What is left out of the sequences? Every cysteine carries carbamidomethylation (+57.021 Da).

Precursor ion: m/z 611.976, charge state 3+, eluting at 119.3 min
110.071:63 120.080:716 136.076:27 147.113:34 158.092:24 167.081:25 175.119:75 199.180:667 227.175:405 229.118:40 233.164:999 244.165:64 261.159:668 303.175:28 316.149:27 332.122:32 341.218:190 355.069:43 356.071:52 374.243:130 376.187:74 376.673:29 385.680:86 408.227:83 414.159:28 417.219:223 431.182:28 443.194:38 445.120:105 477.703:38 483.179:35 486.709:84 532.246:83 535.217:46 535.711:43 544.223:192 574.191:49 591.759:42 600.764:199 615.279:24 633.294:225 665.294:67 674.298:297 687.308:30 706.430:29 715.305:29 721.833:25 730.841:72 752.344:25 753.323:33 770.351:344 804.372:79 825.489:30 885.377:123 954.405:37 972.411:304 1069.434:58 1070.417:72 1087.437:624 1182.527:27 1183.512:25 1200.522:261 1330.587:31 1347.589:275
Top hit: ILFIFIDSDHTDNQR
Probability: 0.99
PTMs: none; Elemental formula: C82H124N22O26; Calculated mass: 1832.9057 Da; Bond coverage: 13 of 14; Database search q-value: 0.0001; Taxon: Homo sapiens; Order not fixed by the main ion series: none
Marked peaks: 110.07: Imm-H, 120.08: Imm-F, 158.09: y1-NH3, 175.12: y1, 199.18: a2, 227.18: b2, 229.12: internal ID, 233.16: internal LF-CO, 261.16: internal LF, 303.18: y2, 316.15: internal IDS, 374.24: b3, 376.19: internal FID, 376.67: y6-H2O++, 385.68: y6++, 408.23: internal FIF, 417.22: y3, 443.19: y7++, 477.70: y8-H2O++, 486.71: y8++, 532.25: y4, 535.22: y9-H2O++, 535.71: y9-NH3++, 544.22: y9++, 591.76: y10-H2O++, 600.76: y10++, 615.28: y5-H2O, 633.29: y5, 665.29: y11-H2O++, 674.30: y11++, 721.83: y12-H2O++, 730.84: y12++, 752.34: y6-H2O, 753.32: y6-NH3, 770.35: y6, 804.37: y13++, 885.38: y7, 954.41: y8-H2O, 972.41: y8, 1069.43: y9-H2O, 1070.42: y9-NH3, 1087.44: y9, 1200.52: y10, 1347.59: y11

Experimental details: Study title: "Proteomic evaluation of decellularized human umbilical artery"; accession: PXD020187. The sample was prepared from Homo sapiens. The sample: material: umbilical artery; treatment: native (not decellularized). Peptides were produced with trypsin as the protease. Tandem mass spectra were obtained on LTQ by means of HCD fragmentation.